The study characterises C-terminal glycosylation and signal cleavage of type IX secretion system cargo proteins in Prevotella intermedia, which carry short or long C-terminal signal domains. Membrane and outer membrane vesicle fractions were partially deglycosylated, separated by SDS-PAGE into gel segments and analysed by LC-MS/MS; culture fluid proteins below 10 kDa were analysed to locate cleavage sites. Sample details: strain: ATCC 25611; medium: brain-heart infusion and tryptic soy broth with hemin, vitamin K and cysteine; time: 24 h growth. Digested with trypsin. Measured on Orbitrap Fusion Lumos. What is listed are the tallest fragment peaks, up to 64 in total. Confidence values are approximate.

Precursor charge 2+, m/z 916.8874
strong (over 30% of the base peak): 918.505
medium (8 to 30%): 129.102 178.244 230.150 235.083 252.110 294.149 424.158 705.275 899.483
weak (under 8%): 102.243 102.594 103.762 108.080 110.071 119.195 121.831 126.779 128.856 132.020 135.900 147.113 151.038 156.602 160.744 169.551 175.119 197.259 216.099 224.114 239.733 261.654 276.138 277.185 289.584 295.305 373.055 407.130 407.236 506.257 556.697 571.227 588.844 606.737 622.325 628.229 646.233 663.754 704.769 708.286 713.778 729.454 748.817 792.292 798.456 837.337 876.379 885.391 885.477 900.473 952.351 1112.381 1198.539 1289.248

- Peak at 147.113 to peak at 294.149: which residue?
  Between the peaks lies a gap of 147.036, matching methionine (M) with oxidation, for which the residue mass is 147.035.

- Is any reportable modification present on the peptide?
  Yes, it carries carbamidomethylation on C9 and oxidation on M14.

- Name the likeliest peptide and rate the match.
  NHGDFHEDC[+57.0215]VNTIM[+15.9949]K
Confidence: very high
Other possibilities: -

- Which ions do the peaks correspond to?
  110.071 = imm H; 129.102 = y1-H2O; 147.113 = y1; 224.114 = a2; 230.150 = y2-CH4SO; 235.083 = b2-NH3; 252.110 = b2; 276.138 = y2-H2O; 294.149 = y2; 407.130 = b4-NH3; 407.236 = y3; 424.158 = b4; 556.697 = b9^2; 571.227 = b5; 622.325 = y5; 704.769 = b12-H2O^2; 708.286 = b6; 713.778 = b12^2; 837.337 = b7; 952.351 = b8; 1112.381 = b9

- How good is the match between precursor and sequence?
  The theoretical m/z is 916.8882, which gives an error of -0.8 ppm.

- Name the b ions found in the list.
  b2, b4, b5, b6, b7, b8, b9 and b12.

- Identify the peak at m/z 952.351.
  Assignment for m/z 952.351: b8, i.e. the first 8 residues (NHGDFHED), charge 1+.